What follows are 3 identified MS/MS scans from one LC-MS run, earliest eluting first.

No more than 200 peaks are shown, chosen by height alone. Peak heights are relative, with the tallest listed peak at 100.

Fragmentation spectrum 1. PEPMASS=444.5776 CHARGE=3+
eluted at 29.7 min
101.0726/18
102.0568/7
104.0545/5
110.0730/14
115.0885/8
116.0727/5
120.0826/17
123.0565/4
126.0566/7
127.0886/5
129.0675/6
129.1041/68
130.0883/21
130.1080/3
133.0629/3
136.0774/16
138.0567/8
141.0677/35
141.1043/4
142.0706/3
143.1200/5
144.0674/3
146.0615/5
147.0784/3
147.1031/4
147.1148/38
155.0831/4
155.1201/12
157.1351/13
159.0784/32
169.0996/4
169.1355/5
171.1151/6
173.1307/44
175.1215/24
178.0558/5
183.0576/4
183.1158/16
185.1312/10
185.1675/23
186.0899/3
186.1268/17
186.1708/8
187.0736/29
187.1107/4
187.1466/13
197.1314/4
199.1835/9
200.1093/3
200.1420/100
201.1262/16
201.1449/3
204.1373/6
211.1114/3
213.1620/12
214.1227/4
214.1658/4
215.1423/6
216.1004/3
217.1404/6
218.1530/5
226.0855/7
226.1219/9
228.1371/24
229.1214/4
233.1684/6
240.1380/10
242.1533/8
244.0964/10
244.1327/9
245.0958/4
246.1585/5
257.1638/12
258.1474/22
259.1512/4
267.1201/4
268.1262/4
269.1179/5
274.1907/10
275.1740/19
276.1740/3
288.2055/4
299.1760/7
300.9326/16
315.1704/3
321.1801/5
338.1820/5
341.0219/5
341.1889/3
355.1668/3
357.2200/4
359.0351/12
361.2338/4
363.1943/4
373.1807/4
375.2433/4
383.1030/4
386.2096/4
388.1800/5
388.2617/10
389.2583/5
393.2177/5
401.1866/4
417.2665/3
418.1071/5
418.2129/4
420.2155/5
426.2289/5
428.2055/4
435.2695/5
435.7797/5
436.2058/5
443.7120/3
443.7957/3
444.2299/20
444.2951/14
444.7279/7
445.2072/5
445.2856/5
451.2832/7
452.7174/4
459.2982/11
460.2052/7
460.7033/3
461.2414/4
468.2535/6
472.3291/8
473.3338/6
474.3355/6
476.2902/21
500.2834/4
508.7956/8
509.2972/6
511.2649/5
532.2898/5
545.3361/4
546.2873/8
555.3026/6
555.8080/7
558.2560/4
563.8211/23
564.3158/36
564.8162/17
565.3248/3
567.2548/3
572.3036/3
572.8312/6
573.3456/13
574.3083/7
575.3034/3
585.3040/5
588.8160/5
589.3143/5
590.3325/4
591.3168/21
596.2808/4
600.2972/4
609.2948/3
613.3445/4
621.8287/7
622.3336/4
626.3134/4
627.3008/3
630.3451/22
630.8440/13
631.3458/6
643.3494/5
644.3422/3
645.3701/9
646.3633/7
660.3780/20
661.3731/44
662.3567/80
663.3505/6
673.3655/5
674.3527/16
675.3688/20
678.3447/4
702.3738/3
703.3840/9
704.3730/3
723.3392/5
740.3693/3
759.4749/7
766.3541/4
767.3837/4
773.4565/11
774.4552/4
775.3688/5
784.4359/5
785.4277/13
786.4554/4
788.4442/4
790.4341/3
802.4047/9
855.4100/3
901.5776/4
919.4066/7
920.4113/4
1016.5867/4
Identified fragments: y1 at 147.1148, y2 at 275.1740, y3 at 388.2617, y4 at 459.2982, y5 at 573.3456, y6 at 660.3780, y7 at 773.4565, y8++ at 451.2832, y9 at 1016.5867, y9++ at 508.7956, y10++ at 572.8312, y11++ at 630.3451, b2 at 187.0736, b5 at 558.2560, y1-H2O at 129.1041, y1-NH3 at 130.0883, y2-H2O at 257.1638, y2-NH3 at 258.1474, y6-NH3 at 643.3494, y9-NH3++ at 500.2834, y10-H2O++ at 563.8211, y10-NH3++ at 564.3158, y11-NH3++ at 621.8287, b7-H2O at 740.3693, b8-NH3++ at 428.2055, a2 at 159.0784, internal NAI at 299.1760, internal LSN at 315.1704, internal DKL at 357.2200, internal LSNA at 386.2096, Imm-Q at 101.0726, y1-H2O M+1 at 130.1080, y2-NH3 M+1 at 259.1512, y9++ M+1 at 509.2972, y10-NH3++ M+1 at 564.8162, y11-NH3++ M+1 at 622.3336, y11++ M+1 at 630.8440, y11++ M+2 at 631.3458, y7 M+1 at 774.4552
Shortlist:
  ADQDKLSNAIQK picked at isotope +1 (0.99)
Mods: none
Theoretical neutral mass: 1329.6888 Da
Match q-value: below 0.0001
Precursor neutral mass: 1330.711 Da (M+1 peak)

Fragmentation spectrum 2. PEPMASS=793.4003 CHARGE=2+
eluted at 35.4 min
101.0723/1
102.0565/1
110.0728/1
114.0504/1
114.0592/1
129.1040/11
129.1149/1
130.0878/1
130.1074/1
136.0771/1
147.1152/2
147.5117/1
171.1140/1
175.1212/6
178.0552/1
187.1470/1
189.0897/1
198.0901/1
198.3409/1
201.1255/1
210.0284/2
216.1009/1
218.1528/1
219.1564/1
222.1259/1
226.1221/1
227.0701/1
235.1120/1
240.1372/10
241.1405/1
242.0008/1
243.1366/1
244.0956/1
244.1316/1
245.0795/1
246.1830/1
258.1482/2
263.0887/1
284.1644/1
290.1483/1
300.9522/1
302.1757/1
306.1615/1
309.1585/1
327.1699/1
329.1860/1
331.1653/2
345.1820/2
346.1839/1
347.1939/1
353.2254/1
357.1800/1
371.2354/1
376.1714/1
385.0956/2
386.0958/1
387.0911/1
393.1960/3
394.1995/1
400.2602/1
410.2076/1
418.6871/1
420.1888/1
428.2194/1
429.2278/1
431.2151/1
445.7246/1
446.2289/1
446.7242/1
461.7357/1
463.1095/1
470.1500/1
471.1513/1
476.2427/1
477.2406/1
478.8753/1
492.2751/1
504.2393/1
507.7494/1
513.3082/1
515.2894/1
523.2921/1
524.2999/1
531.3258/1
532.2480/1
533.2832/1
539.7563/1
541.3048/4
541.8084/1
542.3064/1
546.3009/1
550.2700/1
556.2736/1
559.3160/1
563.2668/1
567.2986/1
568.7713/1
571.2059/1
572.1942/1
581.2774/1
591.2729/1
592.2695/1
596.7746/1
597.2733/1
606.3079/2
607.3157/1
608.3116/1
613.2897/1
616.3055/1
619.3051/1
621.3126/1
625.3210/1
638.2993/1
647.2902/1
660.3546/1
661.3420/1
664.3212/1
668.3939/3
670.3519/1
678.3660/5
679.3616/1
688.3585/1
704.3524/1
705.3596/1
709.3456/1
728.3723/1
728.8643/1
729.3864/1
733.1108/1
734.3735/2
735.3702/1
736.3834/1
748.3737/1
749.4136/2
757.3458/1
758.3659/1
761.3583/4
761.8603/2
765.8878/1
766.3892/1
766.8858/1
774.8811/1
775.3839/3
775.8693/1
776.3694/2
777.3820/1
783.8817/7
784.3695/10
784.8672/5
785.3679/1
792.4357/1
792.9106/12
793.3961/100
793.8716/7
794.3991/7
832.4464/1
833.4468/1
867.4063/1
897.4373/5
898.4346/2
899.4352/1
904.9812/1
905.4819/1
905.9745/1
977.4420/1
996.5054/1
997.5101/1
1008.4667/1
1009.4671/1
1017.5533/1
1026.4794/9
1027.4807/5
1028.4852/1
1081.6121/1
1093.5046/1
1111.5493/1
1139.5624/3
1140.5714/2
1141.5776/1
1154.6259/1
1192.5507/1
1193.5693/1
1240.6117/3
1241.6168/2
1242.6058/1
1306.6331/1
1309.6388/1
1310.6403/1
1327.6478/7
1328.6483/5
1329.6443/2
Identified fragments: y1 at 175.1212, y2 at 306.1615, y3 at 393.1960, y5 at 606.3079, y6 at 734.3735, y7 at 897.4373, y8 at 1026.4794, y9 at 1139.5624, y10 at 1240.6117, y11 at 1327.6478, y11++ at 664.3212, y12++ at 728.3723, b2 at 258.1482, b3 at 345.1820, b4 at 446.2289, b5 at 559.3160, b6 at 688.3585, y3-NH3 at 376.1714, y8-H2O at 1008.4667, y11-H2O at 1309.6388, b2-H2O at 240.1372, b3-H2O at 327.1699, b4-H2O at 428.2194, b5-H2O at 541.3048, b6-H2O at 670.3519, a1 at 102.0565, p-H2O++ at 783.8817, internal ST at 189.0897, internal IE at 243.1366, internal STI-H2O at 284.1644, internal STI at 302.1757, Imm-Q at 101.0723, Imm-R at 129.1149, Imm-Y at 136.0771, b2-H2O M+1 at 241.1405, b3 M+1 at 346.1839, y3 M+1 at 394.1995, b5-H2O M+1 at 542.3064, y5 M+1 at 607.3157, y6 M+1 at 735.3702, y7 M+1 at 898.4346, y7 M+2 at 899.4352, y8-H2O M+1 at 1009.4671, y8 M+1 at 1027.4807, y8 M+2 at 1028.4852, y9 M+1 at 1140.5714, y9 M+2 at 1141.5776, y10 M+1 at 1241.6168, y11-H2O M+1 at 1310.6403, y11 M+1 at 1328.6483, y11 M+2 at 1329.6443
Shortlist:
  EKSTIEYQNVSMR picked at isotope +1 (0.99)
Mods: none
Theoretical neutral mass: 1583.7614 Da
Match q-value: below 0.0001
Precursor neutral mass: 1584.786 Da (M+1 peak)

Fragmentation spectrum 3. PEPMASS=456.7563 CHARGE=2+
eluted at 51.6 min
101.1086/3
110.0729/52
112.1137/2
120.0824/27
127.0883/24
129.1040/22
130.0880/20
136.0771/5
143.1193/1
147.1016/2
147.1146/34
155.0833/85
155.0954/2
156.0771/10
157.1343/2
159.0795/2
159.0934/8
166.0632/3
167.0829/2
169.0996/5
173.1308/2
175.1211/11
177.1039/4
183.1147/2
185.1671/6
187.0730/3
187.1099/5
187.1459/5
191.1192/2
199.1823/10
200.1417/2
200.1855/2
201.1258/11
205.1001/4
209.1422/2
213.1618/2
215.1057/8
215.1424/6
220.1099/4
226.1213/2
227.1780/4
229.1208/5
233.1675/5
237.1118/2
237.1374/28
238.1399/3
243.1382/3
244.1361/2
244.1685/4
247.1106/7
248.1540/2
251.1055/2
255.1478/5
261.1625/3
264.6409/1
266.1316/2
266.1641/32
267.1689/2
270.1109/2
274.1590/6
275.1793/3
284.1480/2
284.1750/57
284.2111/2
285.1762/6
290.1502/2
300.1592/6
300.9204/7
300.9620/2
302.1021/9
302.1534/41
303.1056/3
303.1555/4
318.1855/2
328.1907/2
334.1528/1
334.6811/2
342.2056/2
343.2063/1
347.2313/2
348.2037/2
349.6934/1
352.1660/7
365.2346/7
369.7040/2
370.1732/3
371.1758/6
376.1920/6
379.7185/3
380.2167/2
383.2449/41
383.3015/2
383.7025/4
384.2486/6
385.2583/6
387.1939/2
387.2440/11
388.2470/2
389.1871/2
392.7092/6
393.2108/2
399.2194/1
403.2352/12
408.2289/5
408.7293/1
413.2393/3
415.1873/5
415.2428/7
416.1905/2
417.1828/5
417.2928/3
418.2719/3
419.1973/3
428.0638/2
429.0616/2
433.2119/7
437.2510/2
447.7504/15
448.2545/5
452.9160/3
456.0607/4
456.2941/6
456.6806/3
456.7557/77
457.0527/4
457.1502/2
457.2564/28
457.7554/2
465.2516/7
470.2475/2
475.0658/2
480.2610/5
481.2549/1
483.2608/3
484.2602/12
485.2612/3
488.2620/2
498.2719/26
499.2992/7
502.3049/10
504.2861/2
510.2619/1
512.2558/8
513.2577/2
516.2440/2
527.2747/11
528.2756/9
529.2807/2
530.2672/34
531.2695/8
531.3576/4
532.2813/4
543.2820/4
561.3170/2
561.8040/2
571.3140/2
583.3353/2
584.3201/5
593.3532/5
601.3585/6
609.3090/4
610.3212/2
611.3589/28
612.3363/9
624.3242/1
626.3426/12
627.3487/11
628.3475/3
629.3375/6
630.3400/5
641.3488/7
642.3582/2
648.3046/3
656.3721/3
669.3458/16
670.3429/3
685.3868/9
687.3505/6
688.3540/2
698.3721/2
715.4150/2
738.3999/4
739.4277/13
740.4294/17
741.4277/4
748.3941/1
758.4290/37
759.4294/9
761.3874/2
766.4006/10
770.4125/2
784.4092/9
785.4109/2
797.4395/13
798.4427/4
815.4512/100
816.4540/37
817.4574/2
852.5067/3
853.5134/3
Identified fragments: y1 at 147.1146, y2 at 284.1750, y3 at 383.2449, y4 at 498.2719, y5 at 611.3589, y6 at 758.4290, y6++ at 379.7185, y7 at 815.4512, y7++ at 408.2289, b2 at 155.0833, b3 at 302.1534, b4 at 415.2428, b5 at 530.2672, b6 at 629.3375, b7 at 766.4006, b7++ at 383.7025, y1-H2O at 129.1040, y1-NH3 at 130.0880, y2-H2O at 266.1641, y3-H2O at 365.2346, y4-H2O at 480.2610, y5-H2O at 593.3532, y7-H2O at 797.4395, y7-H2O++ at 399.2194, b5-H2O at 512.2558, b7-H2O at 748.3941, a2 at 127.0883, a3 at 274.1590, a4 at 387.2440, a7 at 738.3999, p-H2O++ at 447.7504, p++ at 456.7557, internal GF-CO at 177.1039, internal DV-CO at 187.1099, internal ID-CO at 201.1258, internal GF at 205.1001, internal VH-CO at 209.1422, internal DV at 215.1057, internal ID at 229.1208, internal FI-CO at 233.1675, internal VH at 237.1374, internal FI at 261.1625, internal GFI at 318.1855, internal IDV at 328.1907, internal DVH at 352.1660, internal FID at 376.1920, internal GFID at 433.2119, internal IDVH at 465.2516, Imm-K at 101.1086, Imm-H at 110.0729, Imm-F at 120.0824, internal VH M+1 at 238.1399, y2-H2O M+1 at 267.1689, y2 M+1 at 285.1762, b3 M+1 at 303.1555, y6++ M+1 at 380.2167, y3 M+1 at 384.2486, a4 M+1 at 388.2470, y7++ M+1 at 408.7293, p-H2O++ M+1 at 448.2545, p++ M+1 at 457.2564, p++ M+2 at 457.7554, b5-H2O M+1 at 513.2577, b5 M+1 at 531.2695, b6 M+1 at 630.3400, y6 M+1 at 759.4294, y7-H2O M+1 at 798.4427, y7 M+1 at 816.4540, y7 M+2 at 817.4574
Shortlist:
  PGFIDVHK (0.99)
Mods: none
Theoretical neutral mass: 911.4865 Da
Precursor mass error: +12.6 ppm
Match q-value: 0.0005
Precursor neutral mass: 911.498 Da
Specificity: one end was not made by the enzyme

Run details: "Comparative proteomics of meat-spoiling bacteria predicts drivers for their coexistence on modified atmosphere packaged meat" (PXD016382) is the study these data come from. Sample conditions: material: bacterial cells; medium: meat simulation medium; time: exponential growth phase. Protease used: trypsin. Fragmentation was carried out by HCD, with Q Exactive HF-X as the instrument.